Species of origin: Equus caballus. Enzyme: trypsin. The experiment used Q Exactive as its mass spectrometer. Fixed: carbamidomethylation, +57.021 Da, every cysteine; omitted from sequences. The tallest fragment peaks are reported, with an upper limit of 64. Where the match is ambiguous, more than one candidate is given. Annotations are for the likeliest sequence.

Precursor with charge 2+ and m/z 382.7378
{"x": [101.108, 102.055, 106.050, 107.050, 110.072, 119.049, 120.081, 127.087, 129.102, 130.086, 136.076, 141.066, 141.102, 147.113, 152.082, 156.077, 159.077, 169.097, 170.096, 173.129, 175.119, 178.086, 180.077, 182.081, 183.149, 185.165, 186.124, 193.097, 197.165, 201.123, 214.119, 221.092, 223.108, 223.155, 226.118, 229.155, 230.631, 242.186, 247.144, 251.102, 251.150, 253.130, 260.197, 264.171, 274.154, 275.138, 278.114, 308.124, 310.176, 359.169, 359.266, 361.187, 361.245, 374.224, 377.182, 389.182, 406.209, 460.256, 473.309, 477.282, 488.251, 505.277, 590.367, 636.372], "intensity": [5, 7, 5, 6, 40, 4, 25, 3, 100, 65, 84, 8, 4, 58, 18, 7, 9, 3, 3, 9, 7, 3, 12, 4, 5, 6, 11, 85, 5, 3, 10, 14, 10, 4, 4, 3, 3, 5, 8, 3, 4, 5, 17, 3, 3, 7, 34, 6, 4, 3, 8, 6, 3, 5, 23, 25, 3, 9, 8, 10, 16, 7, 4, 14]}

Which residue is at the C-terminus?
It is lysine (K).

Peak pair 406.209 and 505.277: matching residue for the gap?
The residue matching the gap of 99.068 is valine (V), residue mass 99.068.

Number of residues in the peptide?
7 residues in total.

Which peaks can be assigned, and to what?
147.113 y1
260.197 y2
359.266 y3
636.372 y6
186.124 b2
406.209 b4
505.277 b5
129.102 y1-H2O
130.086 y1-NH3
242.186 y2-H2O
310.176 y6-NH3²⁺
169.097 b2-NH3
226.118 b3-NH3
389.182 b4-NH3
488.251 b5-NH3
101.108 a1
477.282 a5
374.224 parent-NH3²⁺
278.114 internal GGY
377.182 internal GGYV
136.076 immonium Y

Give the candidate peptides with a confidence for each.
1. KGGYVIK - 99%

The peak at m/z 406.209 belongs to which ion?
For m/z 406.209, the assignment is b4: the first 4 residues (KGGY), charge 1+.

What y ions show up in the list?
y1, y2, y3 and y6.

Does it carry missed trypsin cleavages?
The sequence shows 1: after K1.

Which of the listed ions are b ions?
b2, b4 and b5.